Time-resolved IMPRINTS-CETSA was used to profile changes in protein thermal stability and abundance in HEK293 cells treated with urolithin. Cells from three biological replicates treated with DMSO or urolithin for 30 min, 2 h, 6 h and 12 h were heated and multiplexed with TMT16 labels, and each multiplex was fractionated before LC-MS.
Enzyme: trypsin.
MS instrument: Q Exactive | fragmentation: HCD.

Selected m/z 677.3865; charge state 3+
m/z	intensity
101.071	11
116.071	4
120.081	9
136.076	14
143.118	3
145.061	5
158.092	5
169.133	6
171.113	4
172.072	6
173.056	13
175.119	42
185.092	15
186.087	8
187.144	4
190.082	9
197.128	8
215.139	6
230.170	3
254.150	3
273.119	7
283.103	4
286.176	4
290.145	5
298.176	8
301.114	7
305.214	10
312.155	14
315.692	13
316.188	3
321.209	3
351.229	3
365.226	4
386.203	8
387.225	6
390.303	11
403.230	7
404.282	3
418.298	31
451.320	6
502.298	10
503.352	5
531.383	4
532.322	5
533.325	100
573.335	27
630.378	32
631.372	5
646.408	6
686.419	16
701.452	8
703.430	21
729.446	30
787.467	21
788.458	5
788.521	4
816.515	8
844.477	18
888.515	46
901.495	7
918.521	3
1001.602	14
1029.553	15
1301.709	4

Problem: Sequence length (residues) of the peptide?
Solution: 16 residues long.

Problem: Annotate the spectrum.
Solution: y1 = 175.119 | y2 = 290.145 | y3 = 403.230 | y4 = 502.298 | y5 = 573.335 | y6 = 686.419 | y7 = 787.467 | y8 = 888.515 | y9 = 1001.602 | y12 = 1301.709 | b1 = 418.298 | b2 = 533.325 | b3 = 630.378 | b4 = 729.446 | b5 = 844.477 | b6 = 901.495 | b7 = 1029.553 | y1-NH3 = 158.092 | y2-NH3 = 273.119 | y3-NH3 = 386.203 | a1 = 390.303 | a4 = 701.452 | int(AV-CO) = 143.118 | int(N[Deamidated]G-CO) = 145.061 | int(PV-CO) = 169.133 | int(AV) = 171.113 | int(N[Deamidated]G) = 173.056 | int(GQ) = 186.087 | int(IT-CO) = 187.144 | int(PV) = 197.128 | int(IT) = 215.139 | int(TIA) = 286.176 | int(ITT-H2O) = 298.176 | int(N[Deamidated]GQ) = 301.114 | int(DPV) = 312.155 | int(ITT) = 316.188 | int(TTIA) = 387.225 | Imm-Q = 101.071 | tag ion = 305.214

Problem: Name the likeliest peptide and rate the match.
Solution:
1. [TMTpro]-IDPVN[Deamidated]GQITTIAVLDR (0.99)

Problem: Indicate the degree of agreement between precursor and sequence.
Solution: Calculated m/z: 677.3866; error: -0.2 ppm.

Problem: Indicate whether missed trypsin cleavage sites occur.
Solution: No.